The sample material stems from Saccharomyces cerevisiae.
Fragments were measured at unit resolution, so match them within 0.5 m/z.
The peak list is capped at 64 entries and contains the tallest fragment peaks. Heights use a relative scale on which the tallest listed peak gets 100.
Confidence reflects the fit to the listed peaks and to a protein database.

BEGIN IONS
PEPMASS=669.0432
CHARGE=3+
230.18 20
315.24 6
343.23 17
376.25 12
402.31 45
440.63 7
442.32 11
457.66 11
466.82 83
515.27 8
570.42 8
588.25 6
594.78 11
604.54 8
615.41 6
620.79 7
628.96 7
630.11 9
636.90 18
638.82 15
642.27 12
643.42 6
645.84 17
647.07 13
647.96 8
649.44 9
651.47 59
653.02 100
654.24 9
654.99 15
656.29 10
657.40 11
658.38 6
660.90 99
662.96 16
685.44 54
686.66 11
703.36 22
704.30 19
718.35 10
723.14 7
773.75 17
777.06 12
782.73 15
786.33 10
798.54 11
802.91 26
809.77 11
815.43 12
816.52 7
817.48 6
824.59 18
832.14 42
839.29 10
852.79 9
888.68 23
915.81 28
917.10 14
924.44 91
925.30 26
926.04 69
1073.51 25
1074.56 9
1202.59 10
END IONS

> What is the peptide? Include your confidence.
[TMT6plex]-LVQDLC[Carbamidomethyl]DETGIRK[TMT6plex], almost certain, 99%

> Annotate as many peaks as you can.
a1 (315.24) | b1 (343.23) | y1 (376.25) | y5²⁺ (402.31) | b2 (442.32) | y6²⁺ (466.82) | y2-NH3 or y7-H2O²⁺ (515.27) | b3 (570.42) | y8²⁺ (604.54) | a4 (657.40) | y9²⁺ (660.90) | b4 (685.44) | y10²⁺ (718.35) | y11²⁺ (782.73) | b5 (798.54) | b12²⁺ (815.43) | y12²⁺ (832.14) | b7 (1073.51) | b7 iso1 (1074.56) | b8 (1202.59)

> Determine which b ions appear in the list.
b1, b2, b3, b4, b5, b7, b8 and b12.